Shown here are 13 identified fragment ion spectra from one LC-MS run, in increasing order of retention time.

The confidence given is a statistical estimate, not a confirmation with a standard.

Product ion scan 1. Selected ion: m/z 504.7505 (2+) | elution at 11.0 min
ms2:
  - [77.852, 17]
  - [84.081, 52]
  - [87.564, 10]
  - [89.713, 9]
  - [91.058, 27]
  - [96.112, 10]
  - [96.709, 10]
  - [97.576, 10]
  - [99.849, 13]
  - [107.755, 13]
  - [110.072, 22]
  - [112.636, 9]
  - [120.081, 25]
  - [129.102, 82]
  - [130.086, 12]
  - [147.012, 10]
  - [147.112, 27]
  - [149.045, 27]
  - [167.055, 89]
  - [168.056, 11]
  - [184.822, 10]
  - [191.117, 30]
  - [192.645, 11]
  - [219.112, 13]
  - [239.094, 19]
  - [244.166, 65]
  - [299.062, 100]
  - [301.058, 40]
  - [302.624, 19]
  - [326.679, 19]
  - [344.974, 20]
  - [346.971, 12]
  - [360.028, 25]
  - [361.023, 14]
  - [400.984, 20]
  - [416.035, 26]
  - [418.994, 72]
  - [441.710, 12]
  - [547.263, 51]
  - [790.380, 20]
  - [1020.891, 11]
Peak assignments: [(547.263, "y5"), (790.380, "y7 +DK"), (219.112, "b2 +AF"), (191.117, "a2"), (84.081, "imm. K-NH3"), (120.081, "imm. F")]
Interpretation: AFDKGMSPR (confidence 85%)
Calculated mass: 1007.4859 Da; Mass error: +0.6 ppm

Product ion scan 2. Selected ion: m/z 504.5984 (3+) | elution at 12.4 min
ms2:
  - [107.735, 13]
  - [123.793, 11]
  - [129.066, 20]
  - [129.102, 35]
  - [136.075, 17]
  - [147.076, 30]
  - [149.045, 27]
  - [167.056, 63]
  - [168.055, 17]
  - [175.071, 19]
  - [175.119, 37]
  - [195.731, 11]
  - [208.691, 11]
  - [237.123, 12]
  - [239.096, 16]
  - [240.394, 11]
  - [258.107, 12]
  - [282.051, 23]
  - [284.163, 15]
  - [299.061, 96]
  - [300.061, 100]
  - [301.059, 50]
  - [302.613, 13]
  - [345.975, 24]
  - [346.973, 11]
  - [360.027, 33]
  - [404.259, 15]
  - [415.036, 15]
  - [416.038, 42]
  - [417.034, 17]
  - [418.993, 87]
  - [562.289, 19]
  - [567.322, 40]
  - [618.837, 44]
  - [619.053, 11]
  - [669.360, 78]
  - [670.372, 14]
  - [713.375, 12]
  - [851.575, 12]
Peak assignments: [(175.119, "y1 +R"), (404.259, "y3 +TK"), (567.322, "y4 +Y"), (284.163, "y4^2+"), (562.289, "y9^2+"), (618.837, "y10^2+ +L"), (669.360, "y11^2+ +T"), (175.071, "b2 +SS"), (258.107, "b3-H2O"), (147.076, "a2"), (136.075, "imm. Y")]
Interpretation: SSTLDRDAVYTKR (confidence 99%)
Calculated mass: 1510.7740 Da; Mass error: -0.4 ppm

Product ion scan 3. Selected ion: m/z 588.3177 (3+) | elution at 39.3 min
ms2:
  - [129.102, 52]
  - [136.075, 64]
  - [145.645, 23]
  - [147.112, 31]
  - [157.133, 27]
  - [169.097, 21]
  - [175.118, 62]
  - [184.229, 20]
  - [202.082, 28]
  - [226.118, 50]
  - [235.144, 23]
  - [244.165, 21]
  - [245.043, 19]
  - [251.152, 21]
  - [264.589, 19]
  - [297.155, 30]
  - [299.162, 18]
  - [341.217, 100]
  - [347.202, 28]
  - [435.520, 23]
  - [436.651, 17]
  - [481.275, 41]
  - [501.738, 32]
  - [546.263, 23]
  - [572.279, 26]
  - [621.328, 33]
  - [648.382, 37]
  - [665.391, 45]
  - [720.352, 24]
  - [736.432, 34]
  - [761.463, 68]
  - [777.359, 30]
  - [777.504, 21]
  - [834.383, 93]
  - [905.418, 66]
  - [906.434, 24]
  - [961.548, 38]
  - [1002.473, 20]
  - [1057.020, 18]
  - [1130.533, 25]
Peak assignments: [(175.118, "y1 +R"), (347.202, "y3 +AT"), (777.359, "y7"), (834.383, "y8 +G"), (905.418, "y9 +A"), (1002.473, "y10 +P"), (501.738, "y10^2+"), (1130.533, "y12 +GA"), (761.463, "b8"), (572.279, "y5-NH3"), (226.118, "internal-GAP"), (297.155, "internal-GAPA")]
Interpretation: IGIIHVGAPAGGMNQATR (confidence 90%)
Calculated mass: 1761.9308 Da; Mass error: +0.3 ppm

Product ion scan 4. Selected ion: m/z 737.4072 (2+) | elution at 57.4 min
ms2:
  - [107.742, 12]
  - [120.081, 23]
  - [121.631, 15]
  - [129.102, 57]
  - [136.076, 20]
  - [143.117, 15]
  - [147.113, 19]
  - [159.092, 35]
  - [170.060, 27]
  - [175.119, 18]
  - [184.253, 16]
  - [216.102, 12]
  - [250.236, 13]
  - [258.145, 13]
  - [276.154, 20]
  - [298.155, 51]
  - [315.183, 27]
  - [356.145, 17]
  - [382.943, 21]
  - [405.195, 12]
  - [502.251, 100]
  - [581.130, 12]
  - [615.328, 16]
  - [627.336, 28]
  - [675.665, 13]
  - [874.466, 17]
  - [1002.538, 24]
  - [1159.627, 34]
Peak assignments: [(147.113, "y1 +K"), (276.154, "y2 +E"), (405.195, "y3 +E"), (502.251, "y4 +P"), (615.328, "y5 +I"), (1159.627, "y10"), (315.183, "b2 +WK"), (129.102, "y1-H2O"), (258.145, "y2-H2O"), (298.155, "b2-NH3"), (356.145, "internal-PEE"), (120.081, "imm. F"), (159.092, "imm. W")]
Interpretation: WKFGIQVIPEEK (confidence 99%)
Calculated mass: 1472.8028 Da; Mass error: -2.0 ppm

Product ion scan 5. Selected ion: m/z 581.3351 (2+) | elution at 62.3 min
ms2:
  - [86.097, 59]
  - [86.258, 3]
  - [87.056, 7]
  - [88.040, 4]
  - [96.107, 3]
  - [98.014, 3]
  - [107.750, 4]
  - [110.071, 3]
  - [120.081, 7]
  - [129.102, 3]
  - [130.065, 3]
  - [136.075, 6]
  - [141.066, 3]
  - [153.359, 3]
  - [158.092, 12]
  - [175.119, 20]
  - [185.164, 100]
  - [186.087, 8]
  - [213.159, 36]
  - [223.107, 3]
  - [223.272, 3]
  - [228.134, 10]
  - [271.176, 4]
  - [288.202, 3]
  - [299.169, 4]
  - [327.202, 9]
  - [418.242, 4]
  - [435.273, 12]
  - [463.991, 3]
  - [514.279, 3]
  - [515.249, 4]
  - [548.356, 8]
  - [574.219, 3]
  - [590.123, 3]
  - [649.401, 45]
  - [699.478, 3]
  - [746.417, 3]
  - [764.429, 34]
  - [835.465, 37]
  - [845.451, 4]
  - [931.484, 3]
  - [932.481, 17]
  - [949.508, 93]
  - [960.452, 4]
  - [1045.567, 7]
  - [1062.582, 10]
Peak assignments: [(175.119, "y1 +R"), (288.202, "y2 +I"), (435.273, "y3 +F"), (548.356, "y4 +L"), (649.401, "y5 +T"), (764.429, "y6 +D"), (835.465, "y7 +A"), (949.508, "y8 +N"), (1062.582, "y9 +L"), (213.159, "b2 +VL"), (327.202, "b3 +N"), (158.092, "y1-NH3"), (271.176, "y2-NH3"), (746.417, "y6-H2O"), (932.481, "y8-NH3"), (1045.567, "y9-NH3"), (185.164, "a2"), (186.087, "internal-NA"), (228.134, "internal-LN"), (299.169, "internal-LNA"), (86.097, "imm. L/I"), (87.056, "imm. N"), (88.040, "imm. D"), (120.081, "imm. F")]
Interpretation: VLNADTLFIR (confidence 99%)
Calculated mass: 1160.6554 Da; Mass error: +0.2 ppm

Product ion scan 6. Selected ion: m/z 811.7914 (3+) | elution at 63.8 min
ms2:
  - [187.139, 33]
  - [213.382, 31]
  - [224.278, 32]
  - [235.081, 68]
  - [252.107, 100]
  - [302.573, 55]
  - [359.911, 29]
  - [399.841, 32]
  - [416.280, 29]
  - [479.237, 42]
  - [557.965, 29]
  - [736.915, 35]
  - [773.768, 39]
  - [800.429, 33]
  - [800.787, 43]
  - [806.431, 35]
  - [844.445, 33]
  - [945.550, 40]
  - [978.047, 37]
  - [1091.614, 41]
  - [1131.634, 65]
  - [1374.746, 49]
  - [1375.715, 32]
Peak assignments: [(416.280, "y4"), (945.550, "y9"), (1131.634, "y10 +W"), (1374.746, "y12 +DK"), (978.047, "y17^2+"), (1091.614, "y20^2+ +GGI"), (773.768, "y21^3+ +H"), (252.107, "b2 +NH"), (479.237, "b5 +GGI"), (235.081, "b2-NH3")]
Interpretation: NHGGIPLIEKDKWSLTLDGLVK (confidence 90%)
Calculated mass: 2432.3427 Da; Mass error: +4.0 ppm

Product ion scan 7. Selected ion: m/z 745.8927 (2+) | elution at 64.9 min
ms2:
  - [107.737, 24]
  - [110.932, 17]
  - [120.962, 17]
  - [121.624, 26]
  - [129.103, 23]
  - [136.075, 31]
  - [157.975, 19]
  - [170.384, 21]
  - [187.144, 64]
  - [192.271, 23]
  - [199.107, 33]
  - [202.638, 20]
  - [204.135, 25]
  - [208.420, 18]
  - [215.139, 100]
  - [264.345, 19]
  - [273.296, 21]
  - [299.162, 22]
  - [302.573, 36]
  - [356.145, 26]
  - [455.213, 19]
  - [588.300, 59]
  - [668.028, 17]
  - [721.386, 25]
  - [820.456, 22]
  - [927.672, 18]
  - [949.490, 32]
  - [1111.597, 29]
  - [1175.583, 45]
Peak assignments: [(204.135, "y2 +GK"), (721.386, "y7"), (820.456, "y8 +V"), (949.490, "y9 +E"), (1175.583, "y11 +PE"), (588.300, "y11^2+"), (215.139, "b2 +TL"), (129.103, "y1-H2O"), (1111.597, "y11-CH4SO"), (187.144, "a2"), (199.107, "internal-TP"), (356.145, "internal-PEE"), (455.213, "internal-PEEV")]
Interpretation: TLTPEEVSAM[Oxidation]VLGK (confidence 90%)
Calculated mass: 1489.7698 Da; Mass error: +0.7 ppm

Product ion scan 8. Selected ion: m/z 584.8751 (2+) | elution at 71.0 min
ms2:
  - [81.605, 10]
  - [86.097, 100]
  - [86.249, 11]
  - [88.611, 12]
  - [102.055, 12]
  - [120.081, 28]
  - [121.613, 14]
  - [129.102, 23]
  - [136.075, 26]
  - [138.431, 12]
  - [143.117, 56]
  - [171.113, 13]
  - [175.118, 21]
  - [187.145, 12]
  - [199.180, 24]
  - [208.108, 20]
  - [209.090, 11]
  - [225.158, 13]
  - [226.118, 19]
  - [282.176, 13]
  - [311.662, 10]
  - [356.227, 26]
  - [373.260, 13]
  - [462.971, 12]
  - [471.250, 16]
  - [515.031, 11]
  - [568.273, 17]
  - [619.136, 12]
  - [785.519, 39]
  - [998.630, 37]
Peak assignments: [(175.118, "y1 +R"), (373.260, "y3 +VV"), (785.519, "y7"), (998.630, "y10 +GGV"), (171.113, "b2 +GI"), (471.250, "b6"), (356.227, "y3-NH3"), (143.117, "a2"), (86.097, "imm. L/I")]
Interpretation: GIGGVSLLVVVR (confidence 90%)
Calculated mass: 1167.7339 Da; Mass error: +1.5 ppm

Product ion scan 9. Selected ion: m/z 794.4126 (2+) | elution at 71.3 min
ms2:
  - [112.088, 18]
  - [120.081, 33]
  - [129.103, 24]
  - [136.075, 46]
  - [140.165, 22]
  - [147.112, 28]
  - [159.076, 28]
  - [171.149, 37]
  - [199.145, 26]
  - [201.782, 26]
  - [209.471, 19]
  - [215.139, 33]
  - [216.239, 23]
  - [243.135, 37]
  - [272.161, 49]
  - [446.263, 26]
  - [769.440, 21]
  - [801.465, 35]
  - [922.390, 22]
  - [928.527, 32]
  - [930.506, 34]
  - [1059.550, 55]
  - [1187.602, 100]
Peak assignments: [(147.112, "y1 +K"), (446.263, "y4 +DLA"), (801.465, "y7 +IEL"), (930.506, "y8 +E"), (1059.550, "y9 +E"), (1187.602, "y11 +GA"), (159.076, "b2 +SA"), (272.161, "b3 +L"), (129.103, "y1-H2O")]
Interpretation: SALEGAEEIELDLAK (confidence 99%)
Calculated mass: 1586.8039 Da; Mass error: +4.2 ppm

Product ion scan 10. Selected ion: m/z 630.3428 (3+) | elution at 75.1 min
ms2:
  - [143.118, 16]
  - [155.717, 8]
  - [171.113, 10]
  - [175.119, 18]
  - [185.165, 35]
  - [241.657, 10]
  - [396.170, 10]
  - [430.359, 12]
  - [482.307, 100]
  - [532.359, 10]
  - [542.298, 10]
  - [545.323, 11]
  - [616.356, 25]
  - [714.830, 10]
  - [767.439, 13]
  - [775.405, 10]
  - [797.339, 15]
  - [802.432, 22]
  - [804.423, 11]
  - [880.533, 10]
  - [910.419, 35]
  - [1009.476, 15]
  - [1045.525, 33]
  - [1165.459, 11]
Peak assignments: [(175.119, "y1 +R"), (482.307, "y4 +PPL"), (241.657, "y4^2+"), (767.439, "y7 +GLD"), (880.533, "y8 +L"), (797.339, "b7"), (910.419, "b8 +I"), (1009.476, "b9 +V"), (143.118, "internal-LG-CO"), (171.113, "internal-LG")]
Interpretation: NDDTHTLIVLGLDPPLR (confidence 90%)
Calculated mass: 1888.0054 Da; Mass error: +0.6 ppm

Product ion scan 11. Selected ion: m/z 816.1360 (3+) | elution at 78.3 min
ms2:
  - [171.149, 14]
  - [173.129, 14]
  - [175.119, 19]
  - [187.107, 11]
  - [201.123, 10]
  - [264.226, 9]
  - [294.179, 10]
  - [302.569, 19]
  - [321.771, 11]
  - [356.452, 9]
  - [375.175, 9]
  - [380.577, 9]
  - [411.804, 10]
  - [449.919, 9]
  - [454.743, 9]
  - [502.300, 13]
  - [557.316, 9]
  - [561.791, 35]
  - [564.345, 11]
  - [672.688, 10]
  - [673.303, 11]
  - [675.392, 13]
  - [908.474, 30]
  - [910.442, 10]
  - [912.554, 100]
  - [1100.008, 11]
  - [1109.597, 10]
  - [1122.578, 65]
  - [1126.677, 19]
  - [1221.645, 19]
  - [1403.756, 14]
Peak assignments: [(502.300, "y5"), (912.554, "y9"), (1126.677, "y11 +TI"), (564.345, "b5"), (908.474, "b9"), (454.743, "b9^2+"), (1122.578, "b11 +VD"), (561.791, "b11^2+"), (1221.645, "b12 +V"), (187.107, "y2-NH3"), (1403.756, "b14-H2O"), (173.129, "internal-TV-CO"), (201.123, "internal-TV")]
Interpretation: VLTHLAGDTVDVVTIPTVIGLQGK (confidence 90%)
Calculated mass: 2445.3843 Da; Mass error: +0.8 ppm

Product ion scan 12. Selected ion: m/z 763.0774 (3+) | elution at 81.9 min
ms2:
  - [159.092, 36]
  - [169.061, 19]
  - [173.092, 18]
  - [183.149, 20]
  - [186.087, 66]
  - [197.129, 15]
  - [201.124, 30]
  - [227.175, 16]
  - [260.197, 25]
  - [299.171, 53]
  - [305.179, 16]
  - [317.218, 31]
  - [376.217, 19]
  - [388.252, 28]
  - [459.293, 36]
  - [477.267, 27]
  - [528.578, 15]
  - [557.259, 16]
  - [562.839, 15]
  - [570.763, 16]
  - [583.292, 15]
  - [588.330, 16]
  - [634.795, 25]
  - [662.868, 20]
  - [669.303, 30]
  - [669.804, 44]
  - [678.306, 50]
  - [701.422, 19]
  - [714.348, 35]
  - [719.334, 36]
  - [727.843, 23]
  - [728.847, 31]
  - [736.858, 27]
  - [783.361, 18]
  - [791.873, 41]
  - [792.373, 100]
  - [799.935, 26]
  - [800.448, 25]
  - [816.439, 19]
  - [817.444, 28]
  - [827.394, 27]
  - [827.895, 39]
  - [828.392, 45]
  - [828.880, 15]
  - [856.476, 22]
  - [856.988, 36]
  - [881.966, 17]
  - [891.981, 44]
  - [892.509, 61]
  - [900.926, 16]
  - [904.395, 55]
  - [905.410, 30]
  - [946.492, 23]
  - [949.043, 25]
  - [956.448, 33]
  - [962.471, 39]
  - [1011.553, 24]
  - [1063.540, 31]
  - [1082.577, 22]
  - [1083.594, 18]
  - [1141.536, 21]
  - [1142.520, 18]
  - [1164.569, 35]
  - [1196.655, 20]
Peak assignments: [(305.179, "y3 +ASK"), (376.217, "y4 +A"), (477.267, "y5 +T"), (962.471, "y10"), (1063.540, "y11 +T"), (1164.569, "y12 +T"), (186.087, "b2 +GQ"), (299.171, "b3 +L"), (169.061, "b2-NH3")]
Interpretation: GQLIVLTGPMLTTGDELATAASK (confidence 90%)
Calculated mass: 2286.2141 Da; Mass error: -1.6 ppm

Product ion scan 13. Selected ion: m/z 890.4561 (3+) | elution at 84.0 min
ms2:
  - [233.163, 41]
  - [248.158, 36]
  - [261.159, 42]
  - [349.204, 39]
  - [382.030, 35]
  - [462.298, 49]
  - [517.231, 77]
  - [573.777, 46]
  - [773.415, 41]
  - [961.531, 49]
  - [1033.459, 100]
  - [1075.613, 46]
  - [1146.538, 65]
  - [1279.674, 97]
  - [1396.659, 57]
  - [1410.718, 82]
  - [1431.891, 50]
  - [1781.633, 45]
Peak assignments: [(248.158, "y2 +TK"), (349.204, "y3 +T"), (462.298, "y4 +L"), (1075.613, "y10"), (1279.674, "y12 +GF"), (1410.718, "y13 +M"), (261.159, "b2 +IF"), (1033.459, "b9"), (517.231, "b9^2+"), (1146.538, "b10 +L"), (573.777, "b10^2+"), (233.163, "a2")]
Interpretation: IFDKDANDNLLMGFNASLEVLTTK (confidence 90%)
Calculated mass: 2668.3418 Da; Mass error: +1.7 ppm

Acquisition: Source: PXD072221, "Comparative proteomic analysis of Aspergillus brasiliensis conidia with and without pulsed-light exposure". This one is from Aspergillus brasiliensis CBS 101740. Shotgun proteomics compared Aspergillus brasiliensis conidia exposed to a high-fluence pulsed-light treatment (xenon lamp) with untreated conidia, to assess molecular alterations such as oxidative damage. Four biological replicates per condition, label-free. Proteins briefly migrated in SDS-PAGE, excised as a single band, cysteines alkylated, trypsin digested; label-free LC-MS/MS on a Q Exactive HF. Recorded for this sample: strain: CBS 101740; material: conidia; treatment: untreated control; dose: 0 J/cm2. The peptides result from digestion with trypsin. The instrument was Q Exactive HF.